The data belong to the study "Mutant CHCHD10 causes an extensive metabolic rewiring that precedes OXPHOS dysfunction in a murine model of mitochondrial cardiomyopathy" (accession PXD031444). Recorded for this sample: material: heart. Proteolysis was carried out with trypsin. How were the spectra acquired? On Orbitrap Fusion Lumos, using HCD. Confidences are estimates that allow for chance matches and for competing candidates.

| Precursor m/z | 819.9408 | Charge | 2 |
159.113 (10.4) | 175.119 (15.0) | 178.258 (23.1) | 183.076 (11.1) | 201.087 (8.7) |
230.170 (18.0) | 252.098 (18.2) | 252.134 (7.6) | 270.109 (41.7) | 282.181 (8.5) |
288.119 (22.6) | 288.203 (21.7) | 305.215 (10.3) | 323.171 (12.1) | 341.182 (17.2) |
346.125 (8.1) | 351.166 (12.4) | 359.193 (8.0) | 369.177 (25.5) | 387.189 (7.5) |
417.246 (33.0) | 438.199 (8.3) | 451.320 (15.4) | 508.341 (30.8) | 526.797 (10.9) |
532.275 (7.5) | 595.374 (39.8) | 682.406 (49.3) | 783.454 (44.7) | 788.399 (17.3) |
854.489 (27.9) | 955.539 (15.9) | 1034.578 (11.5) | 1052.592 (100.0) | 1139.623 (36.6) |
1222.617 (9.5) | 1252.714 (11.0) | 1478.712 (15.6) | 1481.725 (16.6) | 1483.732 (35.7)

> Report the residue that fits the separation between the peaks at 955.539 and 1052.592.
Gap: 97.053 | Match: proline (P) | Residue mass: 97.053

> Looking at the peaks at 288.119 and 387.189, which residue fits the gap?
The peaks are 99.070 apart, matching valine (V) with residue mass 99.068.

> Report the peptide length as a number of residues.
It contains 14 residues.

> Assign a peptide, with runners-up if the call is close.
1) EASVLSPTATSSGK[TMTpro]	90%

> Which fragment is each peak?
183.076 → b2-H2O
201.087 → b2
270.109 → b3-H2O
288.119 → b3
305.215 → tag ion
359.193 → a4
369.177 → b4-H2O
387.189 → b4
451.320 → y1
508.341 → y2
526.797 → y8^2
595.374 → y3
682.406 → y4
783.454 → y5
854.489 → y6
955.539 → y7
1034.578 → y8-H2O
1052.592 → y8
1139.623 → y9
1252.714 → y10

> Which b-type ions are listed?
b2, b3 and b4.

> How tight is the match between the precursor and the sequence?
Theoretical m/z 819.9471; mass error -7.7 ppm.